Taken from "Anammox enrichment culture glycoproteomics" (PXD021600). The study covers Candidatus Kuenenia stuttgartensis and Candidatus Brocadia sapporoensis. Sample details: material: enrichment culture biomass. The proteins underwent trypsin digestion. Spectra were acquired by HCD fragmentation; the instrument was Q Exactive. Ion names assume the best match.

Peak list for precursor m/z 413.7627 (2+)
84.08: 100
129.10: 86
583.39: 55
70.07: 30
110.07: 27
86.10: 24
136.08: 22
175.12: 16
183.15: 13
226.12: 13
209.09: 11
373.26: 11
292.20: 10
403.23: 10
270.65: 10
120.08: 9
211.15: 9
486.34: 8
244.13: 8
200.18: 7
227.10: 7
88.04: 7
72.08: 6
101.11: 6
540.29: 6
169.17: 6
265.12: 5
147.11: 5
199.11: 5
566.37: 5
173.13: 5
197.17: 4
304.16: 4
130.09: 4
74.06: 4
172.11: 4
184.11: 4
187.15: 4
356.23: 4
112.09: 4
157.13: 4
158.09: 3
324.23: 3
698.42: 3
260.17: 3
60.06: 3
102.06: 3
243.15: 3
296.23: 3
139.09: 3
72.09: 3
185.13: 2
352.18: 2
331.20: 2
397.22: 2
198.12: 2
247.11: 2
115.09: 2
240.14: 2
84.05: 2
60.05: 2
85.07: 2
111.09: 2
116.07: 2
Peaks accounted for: 70.07 -> imm. P, 84.08 -> imm. K-NH3, 86.10 -> imm. L/I, 88.04 -> imm. D, 101.11 -> a1, 172.11 -> y1-NH3, 226.12 -> b2-H2O, 227.10 -> b2-NH3, 243.15 -> y2-NH3, 244.13 -> b2, 260.17 -> y2, 292.20 -> y5^2, 324.23 -> PLL internal, 356.23 -> y3-NH3, 373.26 -> y3, 486.34 -> y4, 566.37 -> y5-NH3, 583.39 -> y5, 698.42 -> y6
Best candidate: KDPLLAR[+14.0157] [0.25]
Observed mass: 825.511 Da